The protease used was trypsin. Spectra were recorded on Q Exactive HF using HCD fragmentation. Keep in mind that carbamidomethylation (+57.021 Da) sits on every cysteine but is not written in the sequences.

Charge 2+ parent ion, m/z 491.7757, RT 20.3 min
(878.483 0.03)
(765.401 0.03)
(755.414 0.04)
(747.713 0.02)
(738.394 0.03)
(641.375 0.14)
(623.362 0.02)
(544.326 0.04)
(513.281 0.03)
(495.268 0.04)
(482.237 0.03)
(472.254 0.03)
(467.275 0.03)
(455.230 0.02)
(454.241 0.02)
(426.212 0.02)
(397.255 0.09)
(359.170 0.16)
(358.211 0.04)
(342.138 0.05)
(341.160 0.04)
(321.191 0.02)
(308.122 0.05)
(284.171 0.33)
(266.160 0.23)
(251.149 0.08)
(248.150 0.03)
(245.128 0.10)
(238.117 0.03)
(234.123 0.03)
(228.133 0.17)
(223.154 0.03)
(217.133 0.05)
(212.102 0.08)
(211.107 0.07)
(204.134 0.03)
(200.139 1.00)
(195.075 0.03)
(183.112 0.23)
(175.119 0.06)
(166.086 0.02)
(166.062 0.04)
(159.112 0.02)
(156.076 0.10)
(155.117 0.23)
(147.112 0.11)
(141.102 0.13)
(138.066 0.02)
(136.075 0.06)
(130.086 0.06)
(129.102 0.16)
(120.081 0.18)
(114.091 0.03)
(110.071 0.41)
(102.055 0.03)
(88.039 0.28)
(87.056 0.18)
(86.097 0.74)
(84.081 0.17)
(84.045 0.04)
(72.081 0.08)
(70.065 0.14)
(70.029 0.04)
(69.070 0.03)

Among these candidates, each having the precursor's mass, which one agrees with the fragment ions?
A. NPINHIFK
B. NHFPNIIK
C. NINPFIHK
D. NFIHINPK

C = NINPFIHK. The number of matched b and y ions is 3 for A, 1 for B, 8 for C and 2 for D.

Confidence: 99%
Peak annotations: a2 at 200.14 | Imm-L/I at 86.10 | Imm-H at 110.07 | y2 at 284.17 | y2-H2O at 266.16 | a1 at 87.06 | Imm-F at 120.08 | Imm-K-NH3 at 84.08 | b2 at 228.13 | y1-H2O at 129.10 | internal NPF at 359.17 | Imm-P at 70.07 | y5 at 641.38 | y1 at 147.11 | internal PF at 245.13 | y3 at 397.26 | internal IH at 251.15 | internal NP at 212.10 | b2-NH3 at 211.11 | y1-NH3 at 130.09 | internal PF-CO at 217.13 | internal PFIH at 495.27 | y6 at 755.41 | internal PFI at 358.21 | y4 at 544.33 | internal INPF at 472.25 | internal IH-CO at 223.15 | y6-NH3 at 738.39 | y5²⁺ at 321.19